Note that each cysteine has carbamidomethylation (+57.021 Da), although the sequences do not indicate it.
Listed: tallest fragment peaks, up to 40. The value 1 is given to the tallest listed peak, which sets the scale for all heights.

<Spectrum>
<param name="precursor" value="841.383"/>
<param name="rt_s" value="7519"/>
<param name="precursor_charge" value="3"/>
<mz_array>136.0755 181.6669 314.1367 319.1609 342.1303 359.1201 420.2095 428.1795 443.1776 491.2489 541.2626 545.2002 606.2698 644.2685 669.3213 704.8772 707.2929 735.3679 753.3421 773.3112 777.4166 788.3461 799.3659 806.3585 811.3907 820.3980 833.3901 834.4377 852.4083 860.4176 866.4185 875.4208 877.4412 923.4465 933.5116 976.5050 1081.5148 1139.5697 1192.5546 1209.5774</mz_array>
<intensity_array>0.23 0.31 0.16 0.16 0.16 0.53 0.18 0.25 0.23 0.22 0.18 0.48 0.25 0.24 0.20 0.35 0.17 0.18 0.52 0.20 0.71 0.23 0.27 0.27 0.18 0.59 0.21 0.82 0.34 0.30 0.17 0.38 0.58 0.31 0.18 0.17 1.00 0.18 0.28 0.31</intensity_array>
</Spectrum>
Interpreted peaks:
- y3+ +GDK, 319.1609
- y4+ +T, 420.2095
- y5+ +A, 491.2489
- y6+ +D, 606.2698
- y7+ +F, 753.3421
- y8+ +V, 852.4083
- y9+ +A, 923.4465
- y11+ +GT, 1081.5148
- y11++, 541.2626
- y12+ +Q, 1209.5774
- y17++, 875.4208
- b3+ +DDQ, 359.1201
- b4+ +W, 545.2002
- b5+ +V, 644.2685
- b6+ +E, 773.3112
- y12-NH3+, 1192.5546
- y17-H2O++, 866.4185
- internal EPS, 314.1367
- internal PSDQ, 428.1795
- internal PSDQLQ, 669.3213
Proposed peptide: DDQWVEPSDQLQGTAVFDATGDK - 99%
Mods: none
Share of listed intensity explained: 50%
Backbone bonds with an ion: 13 of 22
Taxon: Mycobacterium tuberculosis
Stretches of unproven order: D1-Q3, P7-L11, G13-T14, G21-K23

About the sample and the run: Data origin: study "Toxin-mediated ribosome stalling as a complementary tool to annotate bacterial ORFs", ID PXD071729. The sample is from Mycobacterium tuberculosis H37Rv. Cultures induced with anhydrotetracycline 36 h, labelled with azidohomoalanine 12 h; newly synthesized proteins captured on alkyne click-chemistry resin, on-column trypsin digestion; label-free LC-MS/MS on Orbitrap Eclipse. Protein digestion was performed with trypsin. Note that the instrument was Orbitrap Eclipse.